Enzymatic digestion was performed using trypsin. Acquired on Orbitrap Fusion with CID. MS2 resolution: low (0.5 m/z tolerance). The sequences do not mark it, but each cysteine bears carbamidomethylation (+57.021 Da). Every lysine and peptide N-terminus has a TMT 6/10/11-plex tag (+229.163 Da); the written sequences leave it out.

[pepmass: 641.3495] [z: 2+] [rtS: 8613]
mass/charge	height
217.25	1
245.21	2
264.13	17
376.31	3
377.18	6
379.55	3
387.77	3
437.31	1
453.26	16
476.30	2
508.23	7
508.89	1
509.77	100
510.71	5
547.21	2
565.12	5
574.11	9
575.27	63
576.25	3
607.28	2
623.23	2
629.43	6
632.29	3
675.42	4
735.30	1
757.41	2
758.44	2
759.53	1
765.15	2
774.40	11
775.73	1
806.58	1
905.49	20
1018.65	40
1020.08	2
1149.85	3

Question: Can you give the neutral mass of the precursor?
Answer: 1280.684 Da, the result of (m/z minus 1.00728) times 2.

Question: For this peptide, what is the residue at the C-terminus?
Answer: Asparagine (N)

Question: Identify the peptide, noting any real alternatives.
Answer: FVAQVMIMN 98%

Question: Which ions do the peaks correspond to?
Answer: y2 264.13, b2 476.30, y4 508.23, p-18^2 632.29, b4 675.42, b5-17 757.41, b5 774.40, y8 or b6 905.49, b7 1018.65

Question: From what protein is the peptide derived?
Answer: Elongation factor 1-alpha (PAPYR_8223, A0ABQ8UB07), residues 336 to 344 (other genes whose proteins hold it: 1).

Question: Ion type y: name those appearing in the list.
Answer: y2 and y4.

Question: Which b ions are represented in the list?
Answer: b2, b4, b5 and b7.